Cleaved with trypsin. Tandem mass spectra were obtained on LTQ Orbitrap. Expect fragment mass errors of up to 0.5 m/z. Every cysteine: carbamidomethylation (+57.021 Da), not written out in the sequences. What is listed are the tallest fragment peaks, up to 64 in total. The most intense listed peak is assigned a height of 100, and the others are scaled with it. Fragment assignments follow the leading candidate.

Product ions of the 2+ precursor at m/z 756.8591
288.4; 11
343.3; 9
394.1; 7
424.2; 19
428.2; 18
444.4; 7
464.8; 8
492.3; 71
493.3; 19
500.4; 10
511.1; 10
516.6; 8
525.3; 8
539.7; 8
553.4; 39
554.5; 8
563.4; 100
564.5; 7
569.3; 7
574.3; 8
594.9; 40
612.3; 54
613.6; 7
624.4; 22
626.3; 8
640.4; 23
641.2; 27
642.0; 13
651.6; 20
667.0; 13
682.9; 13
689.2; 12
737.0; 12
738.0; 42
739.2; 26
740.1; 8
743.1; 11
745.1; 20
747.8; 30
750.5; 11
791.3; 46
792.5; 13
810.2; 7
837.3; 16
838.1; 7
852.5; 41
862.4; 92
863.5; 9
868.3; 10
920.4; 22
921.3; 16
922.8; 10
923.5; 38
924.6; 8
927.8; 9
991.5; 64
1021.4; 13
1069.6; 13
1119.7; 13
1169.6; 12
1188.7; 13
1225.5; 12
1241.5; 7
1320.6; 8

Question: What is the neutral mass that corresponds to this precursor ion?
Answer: A neutral mass of 1511.704 Da follows from (m/z − 1.00728) × 2.

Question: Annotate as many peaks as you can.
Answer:
492.3: y(4)
563.4: y(5)
791.3: y(7)
862.4: y(8)
991.5: y(9)
394.1: b(3)
837.3: b(8)
1021.4: b(10)
1225.5: b(12)
1188.7: y(12)-98
594.9: y(12)-98^2+
424.2: b(5)-98
553.4: b(6)-98
624.4: b(7)-98
852.5: b(9)-98
923.5: b(10)-98
1320.6: b(13)-18
747.8: precursor-18^2+
493.3: y(4) isotope
554.5: b(6)-98 isotope
564.5: y(5) isotope
838.1: b(8) isotope
863.5: y(8) isotope
924.6: b(10)-98 isotope

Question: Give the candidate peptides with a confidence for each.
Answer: ILS(ph)GAEADLAGM(ox)LR
Posterior probability: 0.99

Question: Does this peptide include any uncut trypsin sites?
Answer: It has none.

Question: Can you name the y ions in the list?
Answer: y4, y5, y7, y8 and y9.